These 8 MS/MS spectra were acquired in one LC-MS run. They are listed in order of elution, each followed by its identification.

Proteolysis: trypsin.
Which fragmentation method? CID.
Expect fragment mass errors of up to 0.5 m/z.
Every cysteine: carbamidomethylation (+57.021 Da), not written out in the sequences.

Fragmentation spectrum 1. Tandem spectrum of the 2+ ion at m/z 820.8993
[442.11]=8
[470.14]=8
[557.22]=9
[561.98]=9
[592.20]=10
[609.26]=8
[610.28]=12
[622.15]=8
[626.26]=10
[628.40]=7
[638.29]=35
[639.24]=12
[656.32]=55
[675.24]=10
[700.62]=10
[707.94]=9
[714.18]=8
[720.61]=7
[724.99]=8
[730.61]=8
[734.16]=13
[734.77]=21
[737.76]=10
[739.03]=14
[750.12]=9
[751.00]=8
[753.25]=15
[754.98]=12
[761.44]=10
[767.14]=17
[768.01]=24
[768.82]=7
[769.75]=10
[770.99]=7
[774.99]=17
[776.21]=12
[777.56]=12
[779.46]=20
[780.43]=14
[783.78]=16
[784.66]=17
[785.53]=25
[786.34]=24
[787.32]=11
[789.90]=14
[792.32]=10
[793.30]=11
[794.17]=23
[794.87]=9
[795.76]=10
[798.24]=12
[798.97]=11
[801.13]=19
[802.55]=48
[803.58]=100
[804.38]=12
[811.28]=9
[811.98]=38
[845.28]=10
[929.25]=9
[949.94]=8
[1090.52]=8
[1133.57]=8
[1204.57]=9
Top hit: AFFANSGTEANEAAIK, good, 90%
Theoretical neutral mass: 1639.7842 Da
Ion assignments: 610.28 a6, 628.40 y6-NH3, 638.29 b6, 639.24 b6 M+1, 785.53 y15++, 811.98 precursor-H2O++, 845.28 y8, 1090.52 y11, 1204.57 y12

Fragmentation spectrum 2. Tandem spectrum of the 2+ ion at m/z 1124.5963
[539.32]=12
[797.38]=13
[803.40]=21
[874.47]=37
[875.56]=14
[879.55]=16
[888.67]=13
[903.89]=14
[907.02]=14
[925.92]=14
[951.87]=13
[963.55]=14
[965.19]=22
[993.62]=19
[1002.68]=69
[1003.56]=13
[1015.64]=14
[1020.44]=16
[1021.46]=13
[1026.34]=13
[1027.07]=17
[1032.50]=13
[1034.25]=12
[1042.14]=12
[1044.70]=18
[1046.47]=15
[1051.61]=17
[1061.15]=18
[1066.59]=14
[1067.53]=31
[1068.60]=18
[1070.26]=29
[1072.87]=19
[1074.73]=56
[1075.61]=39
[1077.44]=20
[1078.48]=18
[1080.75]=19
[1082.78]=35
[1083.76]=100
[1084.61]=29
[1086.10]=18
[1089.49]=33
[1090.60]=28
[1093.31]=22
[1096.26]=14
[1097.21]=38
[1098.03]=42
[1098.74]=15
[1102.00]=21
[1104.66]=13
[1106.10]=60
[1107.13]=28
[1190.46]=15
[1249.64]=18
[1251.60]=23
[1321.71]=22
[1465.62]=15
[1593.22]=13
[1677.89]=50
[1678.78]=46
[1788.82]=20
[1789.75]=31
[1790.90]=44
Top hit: MIPTKPMVVETFATYPPLGR, good, 90%
Theoretical neutral mass: 2247.1796 Da
Ion assignments: 539.32 y5, 803.40 y7, 874.47 y8, 875.56 y8 M+1, 1002.68 y18++, 1104.66 y10-H2O, 1251.60 y11, 1677.89 y15, 1678.78 y15 M+1, 1788.82 b16-H2O or y16-NH3

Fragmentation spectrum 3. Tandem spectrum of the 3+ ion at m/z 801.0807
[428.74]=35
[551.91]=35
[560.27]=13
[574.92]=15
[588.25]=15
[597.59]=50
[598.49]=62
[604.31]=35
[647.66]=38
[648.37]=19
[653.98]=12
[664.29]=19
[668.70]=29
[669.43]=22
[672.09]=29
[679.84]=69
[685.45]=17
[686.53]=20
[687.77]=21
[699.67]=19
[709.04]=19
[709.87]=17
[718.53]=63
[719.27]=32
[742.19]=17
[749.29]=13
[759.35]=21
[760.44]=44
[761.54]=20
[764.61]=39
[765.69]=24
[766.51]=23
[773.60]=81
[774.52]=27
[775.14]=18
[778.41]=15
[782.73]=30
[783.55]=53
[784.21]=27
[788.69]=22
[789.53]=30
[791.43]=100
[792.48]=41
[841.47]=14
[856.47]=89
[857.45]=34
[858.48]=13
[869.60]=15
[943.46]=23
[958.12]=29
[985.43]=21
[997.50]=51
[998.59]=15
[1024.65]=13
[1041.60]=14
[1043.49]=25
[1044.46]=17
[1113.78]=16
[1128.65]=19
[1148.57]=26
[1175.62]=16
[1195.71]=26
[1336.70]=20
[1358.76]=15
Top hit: IDAWNSDKLPIYEPGLDEVVK, good, 90%
Theoretical neutral mass: 2400.2213 Da
Ion assignments: 428.74 y8++, 574.92 y10++, 679.84 y12++, 685.45 y6-NH3, 709.04 b12++, 759.35 y7, 764.61 b13-H2O++, 773.60 b13++, 841.47 b15-H2O++, 856.47 y8, 857.45 y8 M+1, 985.43 y9, 1043.49 b9, 1044.46 b9 M+1, 1148.57 y10, 1358.76 y12

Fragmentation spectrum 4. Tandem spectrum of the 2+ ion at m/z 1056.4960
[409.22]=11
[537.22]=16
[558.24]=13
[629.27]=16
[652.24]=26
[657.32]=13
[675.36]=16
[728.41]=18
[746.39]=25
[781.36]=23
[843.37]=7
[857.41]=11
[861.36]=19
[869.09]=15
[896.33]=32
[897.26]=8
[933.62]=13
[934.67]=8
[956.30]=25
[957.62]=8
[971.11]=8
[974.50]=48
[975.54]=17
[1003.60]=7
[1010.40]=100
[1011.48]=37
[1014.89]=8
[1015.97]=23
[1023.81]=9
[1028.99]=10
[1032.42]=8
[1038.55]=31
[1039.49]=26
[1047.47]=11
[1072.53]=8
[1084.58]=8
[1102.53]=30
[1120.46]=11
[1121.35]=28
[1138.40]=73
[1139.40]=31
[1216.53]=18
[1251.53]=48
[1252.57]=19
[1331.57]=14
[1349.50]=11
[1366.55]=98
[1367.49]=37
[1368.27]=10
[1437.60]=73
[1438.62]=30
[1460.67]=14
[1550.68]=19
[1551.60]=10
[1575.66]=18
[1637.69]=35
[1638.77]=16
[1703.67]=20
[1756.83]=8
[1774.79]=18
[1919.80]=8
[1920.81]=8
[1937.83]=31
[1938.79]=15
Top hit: VFEVSLADLQNDEDQAYR, firm, 99%
Theoretical neutral mass: 2110.9807 Da
Ion assignments: 409.22 y3, 537.22 y4, 652.24 y5, 657.32 b6-H2O, 675.36 b6, 728.41 b7-H2O, 746.39 b7, 781.36 y6, 843.37 b8-H2O, 861.36 b8, 869.09 y15++, 896.33 y7, 897.26 y7 M+1, 933.62 y16++, 974.50 b9, 975.54 b9 M+1, 1010.40 y8, 1011.48 y8 M+1, 1047.47 precursor-H2O++, 1084.58 b10-H2O, 1102.53 b10, 1120.46 y9-H2O, 1121.35 y9-NH3, 1138.40 y9, 1139.40 y9 M+1, 1216.53 b11, 1251.53 y10, 1252.57 y10 M+1, 1331.57 b12, 1349.50 y11-NH3, 1366.55 y11, 1367.49 y11 M+1, 1437.60 y12, 1438.62 y12 M+1, 1460.67 b13, 1550.68 y13, 1551.60 y13 M+1, 1575.66 b14, 1637.69 y14, 1638.77 y14 M+1, 1703.67 b15, 1756.83 b16-H2O, 1774.79 b16, 1919.80 b17-H2O, 1937.83 b17, 1938.79 b17 M+1

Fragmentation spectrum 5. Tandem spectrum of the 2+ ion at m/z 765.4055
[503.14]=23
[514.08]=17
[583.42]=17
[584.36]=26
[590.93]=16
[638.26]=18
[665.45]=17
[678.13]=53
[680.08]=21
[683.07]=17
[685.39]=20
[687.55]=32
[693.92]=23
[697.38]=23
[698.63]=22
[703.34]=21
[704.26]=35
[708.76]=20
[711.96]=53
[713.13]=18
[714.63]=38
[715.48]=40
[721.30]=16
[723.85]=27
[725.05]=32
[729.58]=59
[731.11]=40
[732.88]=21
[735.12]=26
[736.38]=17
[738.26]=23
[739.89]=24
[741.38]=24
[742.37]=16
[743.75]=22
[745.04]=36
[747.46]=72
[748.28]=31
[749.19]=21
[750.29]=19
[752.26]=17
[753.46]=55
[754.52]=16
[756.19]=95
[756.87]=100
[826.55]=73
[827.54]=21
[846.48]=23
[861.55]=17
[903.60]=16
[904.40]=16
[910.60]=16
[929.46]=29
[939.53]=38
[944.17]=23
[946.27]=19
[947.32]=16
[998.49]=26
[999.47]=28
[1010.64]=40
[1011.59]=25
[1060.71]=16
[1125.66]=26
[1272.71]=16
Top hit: CPFDAIEIINLPK, firm, 99%
Theoretical neutral mass: 1528.7960 Da
Ion assignments: 584.36 y5, 685.39 y12++, 697.38 y6, 704.26 b6, 756.87 precursor-H2O++, 826.55 y7, 827.54 y7 M+1, 939.53 y8, 1010.64 y9, 1011.59 y9 M+1, 1125.66 y10, 1272.71 y11

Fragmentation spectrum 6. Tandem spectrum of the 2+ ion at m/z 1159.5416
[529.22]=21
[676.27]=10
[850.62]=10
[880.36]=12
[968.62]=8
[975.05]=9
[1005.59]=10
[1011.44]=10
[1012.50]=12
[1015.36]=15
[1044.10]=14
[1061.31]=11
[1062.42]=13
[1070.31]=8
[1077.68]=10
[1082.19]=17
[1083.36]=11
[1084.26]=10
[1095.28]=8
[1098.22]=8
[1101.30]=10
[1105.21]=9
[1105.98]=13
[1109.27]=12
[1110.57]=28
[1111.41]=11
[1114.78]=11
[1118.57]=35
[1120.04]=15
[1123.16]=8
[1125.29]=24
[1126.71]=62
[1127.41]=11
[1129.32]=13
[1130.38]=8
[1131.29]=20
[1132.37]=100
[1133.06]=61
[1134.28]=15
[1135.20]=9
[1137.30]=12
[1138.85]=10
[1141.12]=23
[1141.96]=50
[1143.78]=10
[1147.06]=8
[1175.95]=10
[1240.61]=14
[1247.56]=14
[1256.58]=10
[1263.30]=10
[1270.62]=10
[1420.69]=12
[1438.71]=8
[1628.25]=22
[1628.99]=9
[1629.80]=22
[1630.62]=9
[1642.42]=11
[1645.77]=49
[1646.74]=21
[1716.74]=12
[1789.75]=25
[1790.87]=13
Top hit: ATIANMAPEYGATM(+15.99)GFFPVDAK, good, 90%
Theoretical neutral mass: 2317.0759 Da
Ion assignments: 529.22 y5, 676.27 y6, 880.36 y8, 1062.42 b10, 1110.57 y10-H2O, 1111.41 y10-H2O M+1, 1256.58 y12, 1420.69 b14-H2O, 1438.71 b14, 1645.77 y15, 1646.74 y15 M+1, 1716.74 y16, 1789.75 b17, 1790.87 b17 M+1

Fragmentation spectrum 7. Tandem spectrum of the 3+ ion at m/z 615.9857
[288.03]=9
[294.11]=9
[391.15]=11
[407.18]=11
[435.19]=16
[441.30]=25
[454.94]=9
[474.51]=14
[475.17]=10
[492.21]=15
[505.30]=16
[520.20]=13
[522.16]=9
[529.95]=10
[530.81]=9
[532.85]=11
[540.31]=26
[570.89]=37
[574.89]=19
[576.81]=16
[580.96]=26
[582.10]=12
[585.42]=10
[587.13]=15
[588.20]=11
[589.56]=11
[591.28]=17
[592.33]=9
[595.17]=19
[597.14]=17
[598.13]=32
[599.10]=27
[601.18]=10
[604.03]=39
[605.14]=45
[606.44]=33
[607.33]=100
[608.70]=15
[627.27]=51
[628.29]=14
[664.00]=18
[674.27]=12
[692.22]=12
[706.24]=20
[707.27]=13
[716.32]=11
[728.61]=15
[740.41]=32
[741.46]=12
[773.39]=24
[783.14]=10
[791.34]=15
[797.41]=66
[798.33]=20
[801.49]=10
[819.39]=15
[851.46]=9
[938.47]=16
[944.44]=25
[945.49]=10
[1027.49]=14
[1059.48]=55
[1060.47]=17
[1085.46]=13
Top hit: ILLLDEATSALDAESER, good, 90%
Theoretical neutral mass: 1844.9367 Da
Ion assignments: 391.15 y3, 435.19 b8++ or b4-H2O, 520.20 y4, 570.89 b11++, 591.28 y5, 592.33 y5 M+1, 664.00 b13++, 706.24 y6, 728.61 b14++, 819.39 y7, 1027.49 b10

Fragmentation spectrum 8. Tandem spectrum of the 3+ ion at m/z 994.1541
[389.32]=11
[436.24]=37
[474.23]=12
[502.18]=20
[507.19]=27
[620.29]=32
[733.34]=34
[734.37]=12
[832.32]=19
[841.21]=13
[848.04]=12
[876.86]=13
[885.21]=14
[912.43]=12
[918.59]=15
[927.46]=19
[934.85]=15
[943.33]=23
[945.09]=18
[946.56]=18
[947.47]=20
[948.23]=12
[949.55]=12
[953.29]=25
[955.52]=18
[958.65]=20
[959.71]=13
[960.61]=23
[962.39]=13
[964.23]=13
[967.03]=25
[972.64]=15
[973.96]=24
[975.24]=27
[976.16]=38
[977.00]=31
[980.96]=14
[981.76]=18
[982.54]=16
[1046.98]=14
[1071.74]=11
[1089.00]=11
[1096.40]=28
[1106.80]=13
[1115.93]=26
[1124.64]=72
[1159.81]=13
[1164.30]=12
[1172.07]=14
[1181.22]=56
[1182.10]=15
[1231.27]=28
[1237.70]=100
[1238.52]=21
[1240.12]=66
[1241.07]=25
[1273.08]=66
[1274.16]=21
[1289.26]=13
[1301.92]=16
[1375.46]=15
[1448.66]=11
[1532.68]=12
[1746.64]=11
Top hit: IAAFVPNDGCLNFIEENDEVLIAGFGR, good, 90%
Theoretical neutral mass: 2979.4437 Da
Ion assignments: 436.24 y4, 474.23 a5, 502.18 b5, 507.19 y5, 620.29 y6, 733.34 y7, 734.37 y7 M+1, 832.32 y8, 912.43 y16++, 1124.64 b20++, 1172.07 b21-H2O++, 1181.22 b21++, 1237.70 b22++, 1240.12 y22++, 1273.08 b23++, 1448.66 y13, 1532.68 b14